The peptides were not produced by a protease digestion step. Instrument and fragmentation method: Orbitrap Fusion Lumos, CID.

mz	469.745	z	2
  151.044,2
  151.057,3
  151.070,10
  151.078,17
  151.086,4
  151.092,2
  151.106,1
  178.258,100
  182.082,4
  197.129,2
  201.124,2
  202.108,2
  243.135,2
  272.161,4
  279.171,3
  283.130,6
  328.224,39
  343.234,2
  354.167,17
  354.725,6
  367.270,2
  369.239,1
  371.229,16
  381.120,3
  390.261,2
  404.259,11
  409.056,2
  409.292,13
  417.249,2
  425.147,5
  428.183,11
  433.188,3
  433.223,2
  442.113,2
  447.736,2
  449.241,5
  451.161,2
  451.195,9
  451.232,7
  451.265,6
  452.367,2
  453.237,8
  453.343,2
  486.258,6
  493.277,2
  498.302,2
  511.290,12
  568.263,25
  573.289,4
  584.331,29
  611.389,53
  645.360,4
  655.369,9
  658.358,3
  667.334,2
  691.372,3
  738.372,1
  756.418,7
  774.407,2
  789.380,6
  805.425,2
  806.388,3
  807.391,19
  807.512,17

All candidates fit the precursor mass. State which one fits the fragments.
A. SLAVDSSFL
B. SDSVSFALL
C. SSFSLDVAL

Final answer: A, SLAVDSSFL. Matched ions (b and y): 11 for A, 1 for B and 1 for C.

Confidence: 99%
Annotation:
279.171 → y2+
453.237 → y4+
568.263 → y5+
667.334 → y6+
738.372 → y7+
201.124 → b2+
272.161 → b3+
371.229 → b4+
486.258 → b5+
573.289 → b6+
807.391 → b8+
789.380 → b8-H2O+
343.234 → a4+